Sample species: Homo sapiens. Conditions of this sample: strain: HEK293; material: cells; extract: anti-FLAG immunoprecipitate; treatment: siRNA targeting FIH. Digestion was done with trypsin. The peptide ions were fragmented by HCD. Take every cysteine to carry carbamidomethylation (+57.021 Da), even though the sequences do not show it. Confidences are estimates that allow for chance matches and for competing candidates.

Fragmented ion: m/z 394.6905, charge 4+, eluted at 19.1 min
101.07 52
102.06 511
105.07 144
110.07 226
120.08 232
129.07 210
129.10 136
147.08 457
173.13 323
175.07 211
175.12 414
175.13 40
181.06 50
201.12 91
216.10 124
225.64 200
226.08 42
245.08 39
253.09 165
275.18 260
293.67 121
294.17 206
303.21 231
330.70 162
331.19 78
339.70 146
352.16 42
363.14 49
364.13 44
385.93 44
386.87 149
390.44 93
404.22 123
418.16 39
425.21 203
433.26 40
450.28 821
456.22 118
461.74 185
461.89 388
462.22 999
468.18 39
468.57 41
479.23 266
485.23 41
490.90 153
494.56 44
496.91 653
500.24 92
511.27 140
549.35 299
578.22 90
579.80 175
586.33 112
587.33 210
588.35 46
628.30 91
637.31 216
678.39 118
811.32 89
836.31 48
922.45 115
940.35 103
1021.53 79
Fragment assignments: 175.12 (y(1) +R) | 303.21 (y(2) +K) | 450.28 (y(3) +F) | 225.64 (y(3)^2) | 549.35 (y(4) +V) | 275.18 (y(4)^2) | 678.39 (y(5) +E) | 339.70 (y(5)^2) | 404.22 (y(6)^2 +E) | 922.45 (y(7) +D) | 461.74 (y(7)^2) | 1021.53 (y(8) +V) | 511.27 (y(8)^2) | 579.80 (y(9)^2 +H) | 386.87 (y(9)^3) | 637.31 (y(10)^2 +D) | 425.21 (y(10)^3) | 496.91 (y(12)^3 +SQ) | 175.07 (b(2) +SS) | 418.16 (b(4) +QD) | 433.26 (y(3)-17) | 330.70 (y(5)-18^2) | 628.30 (y(10)-18^2) | 147.08 (a(2)) | 390.44 (prec-17^4) | 216.10 (int SQ) | 245.08 (int DE) | 253.09 (int DH) | 352.16 (int DHV) | 468.18 (int SQDH) | 101.07 (Q immonium) | 102.06 (E immonium) | 110.07 (H immonium) | 120.08 (F immonium)
Candidate: SSQDHVDEEVFKR (prob. 99%)
PTMs: none; Elemental formula: C66H102N20O25; Calculated mass: 1574.7325 Da; Precursor mass error: +0.3 ppm; Matched intensity: 61%; Bonds covered: 12 of 12; Observed mass: 1574.733 Da